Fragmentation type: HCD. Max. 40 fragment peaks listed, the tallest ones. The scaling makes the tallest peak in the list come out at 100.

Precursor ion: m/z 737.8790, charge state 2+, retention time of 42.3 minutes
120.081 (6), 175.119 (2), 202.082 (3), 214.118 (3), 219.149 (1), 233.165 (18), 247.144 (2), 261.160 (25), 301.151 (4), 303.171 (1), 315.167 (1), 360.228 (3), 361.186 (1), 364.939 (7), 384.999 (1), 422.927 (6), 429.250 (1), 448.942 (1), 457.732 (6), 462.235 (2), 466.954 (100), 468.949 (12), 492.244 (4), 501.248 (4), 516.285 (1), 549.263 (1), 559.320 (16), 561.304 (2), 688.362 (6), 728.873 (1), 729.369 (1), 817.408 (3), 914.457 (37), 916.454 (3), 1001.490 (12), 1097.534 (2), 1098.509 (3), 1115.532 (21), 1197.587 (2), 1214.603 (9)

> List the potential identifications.
LFVNSPEEPSLSR
Reliability: 0.99

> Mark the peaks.
m/z 175.12: y(1)
m/z 559.32: y(5)
m/z 688.36: y(6)
m/z 817.41: y(7)
m/z 914.46: y(8)
m/z 457.73: y(8)++
m/z 1001.49: y(9)
m/z 501.25: y(9)++
m/z 1115.53: y(10)
m/z 1214.60: y(11)
m/z 261.16: b(2)
m/z 360.23: b(3)
m/z 561.30: b(5)
m/z 492.24: y(9)-H2O++
m/z 1098.51: y(10)-NH3
m/z 549.26: y(10)-H2O++
m/z 233.17: a(2)
m/z 728.87: precursor-H2O++
m/z 729.37: precursor-NH3++
m/z 202.08: internal-NS
m/z 214.12: internal-VN
m/z 219.15: internal-FV-CO
m/z 247.14: internal-FV
m/z 301.15: internal-VNS
m/z 361.19: internal-FVN
m/z 120.08: immonium F